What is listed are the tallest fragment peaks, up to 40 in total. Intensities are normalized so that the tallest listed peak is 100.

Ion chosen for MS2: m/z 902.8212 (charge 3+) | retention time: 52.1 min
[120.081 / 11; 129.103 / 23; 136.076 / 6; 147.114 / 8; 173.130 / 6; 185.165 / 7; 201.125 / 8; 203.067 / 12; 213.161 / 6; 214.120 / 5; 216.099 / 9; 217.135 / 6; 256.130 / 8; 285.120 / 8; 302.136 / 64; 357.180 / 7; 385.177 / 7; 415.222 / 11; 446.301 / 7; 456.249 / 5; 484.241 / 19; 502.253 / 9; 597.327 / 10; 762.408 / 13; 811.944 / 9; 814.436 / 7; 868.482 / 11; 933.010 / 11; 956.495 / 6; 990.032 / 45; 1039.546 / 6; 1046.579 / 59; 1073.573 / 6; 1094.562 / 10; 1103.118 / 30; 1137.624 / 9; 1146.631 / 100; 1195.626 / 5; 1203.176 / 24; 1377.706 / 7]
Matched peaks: y(1)+ +K 147.114; y(4)+ +SLV 446.301; y(13)++ 762.408; y(14)++ +V 811.944; y(15)++ +L 868.482; y(16)++ +E 933.010; y(17)++ +N 990.032; y(18)++ +L 1046.579; y(19)++ +I 1103.118; y(20)++ +S 1146.631; y(21)++ +I 1203.176; b(2)+ +SD 203.067; b(3)+ +V 302.136; b(4)+ +I 415.222; b(5)+ +S 502.253; y(1)-H2O+ 129.103; y(20)-H2O++ 1137.624; b(5)-H2O+ 484.241; b(6)-H2O+ 597.327; internal IS-CO 173.130; internal VI-CO 185.165; internal IS 201.125; internal VI 213.161; internal LNE 357.180; internal NELV 456.249; Imm-Y 136.076
Call: SDVISILNELVGEYDRSKIESLVK
Probability: 90%
Not ruled out: -
Modified residues: none | Precursor mass error: -2.6 ppm | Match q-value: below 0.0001 | Observed mass: 2705.442 Da | Order not fixed by the main ion series: S1-D2, G12-E20, S21-V23

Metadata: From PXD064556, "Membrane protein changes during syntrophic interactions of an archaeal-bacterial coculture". The study covers Nitratidesulfovibrio vulgaris str. Hildenborough and Methanococcus maripaludis S2. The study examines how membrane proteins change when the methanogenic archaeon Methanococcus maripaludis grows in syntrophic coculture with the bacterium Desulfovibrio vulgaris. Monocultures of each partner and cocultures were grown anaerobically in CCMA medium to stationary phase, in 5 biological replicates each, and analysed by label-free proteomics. Digestion protease: trypsin. The instrument in this experiment was Orbitrap Exploris 480; ions were fragmented by HCD.